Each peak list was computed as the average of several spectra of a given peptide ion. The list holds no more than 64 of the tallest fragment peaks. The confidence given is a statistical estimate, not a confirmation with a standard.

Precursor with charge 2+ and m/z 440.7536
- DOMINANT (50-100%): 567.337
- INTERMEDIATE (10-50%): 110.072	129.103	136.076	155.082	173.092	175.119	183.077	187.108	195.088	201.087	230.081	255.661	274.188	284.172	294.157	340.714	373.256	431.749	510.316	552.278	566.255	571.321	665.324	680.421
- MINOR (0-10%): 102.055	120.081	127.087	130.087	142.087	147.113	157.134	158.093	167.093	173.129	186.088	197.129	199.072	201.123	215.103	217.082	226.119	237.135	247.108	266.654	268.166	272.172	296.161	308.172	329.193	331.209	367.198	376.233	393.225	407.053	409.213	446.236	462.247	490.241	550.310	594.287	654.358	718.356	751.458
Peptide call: EAIGHVVR
How sure: 0.99
Other candidates: none close
PTMs: none
Elemental formula: C38H65N13O11
Explained intensity: 66%
Cleavages seen: 7 of 7
Protein: Ribosome-binding ATPase YchF (ychF, P0ABU2)
Order not shown by the fragments: none
Fragment assignments: [(102.055, "a1"), (110.072, "immonium H"), (158.093, "y1-NH3"), (167.093, "GH-CO internal"), (173.092, "a2"), (175.119, "y1"), (183.077, "b2-H2O"), (195.088, "GH internal"), (201.087, "b2"), (237.135, "HV internal"), (255.661, "y4^2+"), (274.188, "y2"), (284.172, "y5^2+"), (294.157, "GHV internal"), (296.161, "b3-H2O"), (308.172, "IGH internal"), (340.714, "y6^2+"), (373.256, "y3"), (376.233, "y7^2+"), (393.225, "GHVV internal"), (431.749, "parent-H2O^2+"), (490.241, "b5-H2O"), (510.316, "y4"), (550.310, "y5-NH3"), (567.337, "y5"), (680.421, "y6"), (751.458, "y7")]

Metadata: The material is from Escherichia coli. The fragments were produced by HCD.